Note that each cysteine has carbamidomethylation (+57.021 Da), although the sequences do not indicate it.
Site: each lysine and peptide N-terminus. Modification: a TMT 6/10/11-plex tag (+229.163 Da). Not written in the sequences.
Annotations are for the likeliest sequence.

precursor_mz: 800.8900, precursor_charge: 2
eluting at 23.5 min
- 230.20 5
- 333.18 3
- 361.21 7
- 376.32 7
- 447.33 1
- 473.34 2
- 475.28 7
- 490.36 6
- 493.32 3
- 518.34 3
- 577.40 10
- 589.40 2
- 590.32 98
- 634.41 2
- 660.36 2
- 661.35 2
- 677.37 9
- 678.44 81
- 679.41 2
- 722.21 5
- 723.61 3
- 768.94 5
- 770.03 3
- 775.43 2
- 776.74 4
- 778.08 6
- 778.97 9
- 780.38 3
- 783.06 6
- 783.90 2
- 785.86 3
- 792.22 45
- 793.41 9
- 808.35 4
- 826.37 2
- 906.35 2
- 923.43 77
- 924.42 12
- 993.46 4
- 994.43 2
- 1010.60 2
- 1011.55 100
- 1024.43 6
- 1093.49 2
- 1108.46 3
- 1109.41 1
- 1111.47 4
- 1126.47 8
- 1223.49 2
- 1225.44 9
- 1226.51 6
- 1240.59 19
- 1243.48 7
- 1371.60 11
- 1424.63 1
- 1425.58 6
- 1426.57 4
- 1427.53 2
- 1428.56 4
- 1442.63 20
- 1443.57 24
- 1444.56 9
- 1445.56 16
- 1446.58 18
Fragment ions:
* 333.18 = a1
* 361.21 = b1
* 376.32 = y1
* 447.33 = a2
* 473.34 = y2-17
* 475.28 = b2
* 490.36 = y2
* 577.40 = y3
* 590.32 = b3
* 660.36 = b4-17
* 677.37 = b4
* 678.44 = y4
* 679.41 = y4+i
* 775.43 = y5-18
* 780.38 = a5
* 792.22 = p-18(2+)
* 793.41 = y5
* 808.35 = b5
* 906.35 = b6-17
* 923.43 = b6
* 993.46 = y7-18
* 1011.55 = y7
* 1024.43 = b7
* 1093.49 = b8-18
* 1108.46 = y8-18
* 1109.41 = y8-18+i
* 1111.47 = b8
* 1126.47 = y8
* 1223.49 = y9-17
* 1225.44 = b9
* 1226.51 = b9+i
* 1240.59 = y9
Peptide call: MNDSMDTSNK
ID confidence: very high, 99%
Other contenders: none close
Modified residues: only the fixed ones | Calculated monoisotopic mass: 1599.7638 Da | Precursor mass error: +1.0 ppm | Bonds covered: 9 of 9 | Source protein: Retinoblastoma-associated protein (RB1, P06400) | Stretches of unproven order: none

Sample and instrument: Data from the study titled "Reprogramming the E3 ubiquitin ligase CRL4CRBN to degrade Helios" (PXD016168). The biological source of the sample is Homo sapiens. Sample conditions: run type: fraction series; strain: Jurkat; material: cells; health: T-cell acute lymphoblastic leukemia cell line; time: 4 hours; tmt channels: vehicle (DMSO) x3, ALV1 1 µM, ALV2 1 µM; fraction: 3. Digestion protease: trypsin. Note that the data were acquired on Orbitrap Fusion Lumos with CID fragmentation. Expect fragment mass errors of up to 0.5 m/z.